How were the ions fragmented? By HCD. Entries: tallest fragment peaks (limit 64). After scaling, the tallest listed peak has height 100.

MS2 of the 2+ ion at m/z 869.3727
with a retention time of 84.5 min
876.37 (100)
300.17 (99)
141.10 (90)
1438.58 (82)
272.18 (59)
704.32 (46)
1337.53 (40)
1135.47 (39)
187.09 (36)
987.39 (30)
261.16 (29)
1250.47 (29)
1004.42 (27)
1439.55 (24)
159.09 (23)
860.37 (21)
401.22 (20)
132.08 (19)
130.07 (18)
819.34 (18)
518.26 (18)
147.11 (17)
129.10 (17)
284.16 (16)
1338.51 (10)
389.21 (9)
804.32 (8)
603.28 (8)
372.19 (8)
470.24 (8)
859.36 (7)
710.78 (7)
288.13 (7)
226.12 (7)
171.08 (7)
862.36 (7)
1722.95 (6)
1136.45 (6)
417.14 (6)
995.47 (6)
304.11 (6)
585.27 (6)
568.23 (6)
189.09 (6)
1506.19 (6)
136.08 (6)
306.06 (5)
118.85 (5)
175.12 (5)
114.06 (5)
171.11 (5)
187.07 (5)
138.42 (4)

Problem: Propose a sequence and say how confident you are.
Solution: LWTSDMQGDGEEQNK - firm

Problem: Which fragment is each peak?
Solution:
147.11,y1
261.16,y2
389.21,y3
518.26,y4
704.32,y6
819.34,y7
876.37,y8
1004.42,y9
1135.47,y10
568.23,y10^2
1337.53,y12
1438.58,y13
300.17,b2
401.22,b3
603.28,b5
129.10,y1-18
372.19,y3-17
987.39,y9-17
710.78,y13-18^2
804.32,y14-17^2
470.24,b4-18
585.27,b5-18
272.18,a2
860.37,parent-18^2
171.08,TS-18 internal
187.07,GE internal
189.09,TS internal
288.13,WT internal
304.11,TSD internal
159.09,W immonium

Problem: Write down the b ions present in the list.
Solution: b2, b3 and b5.

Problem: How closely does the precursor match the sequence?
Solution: Calculation gives m/z 869.3729, hence an error of -0.2 ppm.

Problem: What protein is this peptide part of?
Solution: 14-3-3 protein epsilon (YWHAE, P62258), residues 230 to 244.